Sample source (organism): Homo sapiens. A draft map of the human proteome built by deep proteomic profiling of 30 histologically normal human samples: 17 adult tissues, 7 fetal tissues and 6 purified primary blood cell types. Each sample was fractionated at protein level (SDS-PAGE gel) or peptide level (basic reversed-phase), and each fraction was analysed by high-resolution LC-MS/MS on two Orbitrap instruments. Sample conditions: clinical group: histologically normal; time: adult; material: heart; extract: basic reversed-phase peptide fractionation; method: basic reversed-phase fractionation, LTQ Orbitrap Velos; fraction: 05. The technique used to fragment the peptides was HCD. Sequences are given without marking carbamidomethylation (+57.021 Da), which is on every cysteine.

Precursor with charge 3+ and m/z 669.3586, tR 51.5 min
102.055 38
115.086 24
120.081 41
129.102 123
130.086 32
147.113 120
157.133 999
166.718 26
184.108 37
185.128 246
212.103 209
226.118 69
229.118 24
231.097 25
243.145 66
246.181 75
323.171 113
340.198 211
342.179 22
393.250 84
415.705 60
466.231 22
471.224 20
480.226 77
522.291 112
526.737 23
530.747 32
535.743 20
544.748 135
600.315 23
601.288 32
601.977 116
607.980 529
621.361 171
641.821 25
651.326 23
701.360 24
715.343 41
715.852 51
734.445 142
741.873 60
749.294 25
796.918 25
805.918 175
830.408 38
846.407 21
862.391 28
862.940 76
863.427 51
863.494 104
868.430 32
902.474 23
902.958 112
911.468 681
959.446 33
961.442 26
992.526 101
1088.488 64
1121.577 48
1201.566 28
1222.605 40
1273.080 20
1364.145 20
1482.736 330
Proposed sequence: AIPNKPYTEEELVEFVK
Confidence in the match: 0.99
Not ruled out: none in contention
Modified residues: none | Calculated monoisotopic mass: 2005.0408 Da | Intensity explained: 76% | Bond coverage: 12 of 16
Ion assignments:
y1+	147.113
y2+	246.181
y3+	393.250
y4+	522.291
y6+	734.445
y7+	863.494
y8+	992.526
y9+	1121.577
y12+	1482.736
y12++	741.873
y13++	805.918
y14++	862.940
y15++	911.468
y15+++	607.980
b2+	185.128
y1-H2O+	129.102
y1-NH3+	130.086
y13-H2O++	796.918
y15-NH3++	902.958
a2+	157.133
internal-PN-CO	184.108
internal-PN	212.103
internal-VE	229.118
internal-TE	231.097
internal-NK	243.145
internal-PNK	340.198
internal-PNKPY	600.315
internal-PNKPYT	701.360
internal-PYTEEE	749.294
imm(E)	102.055
imm(F)	120.081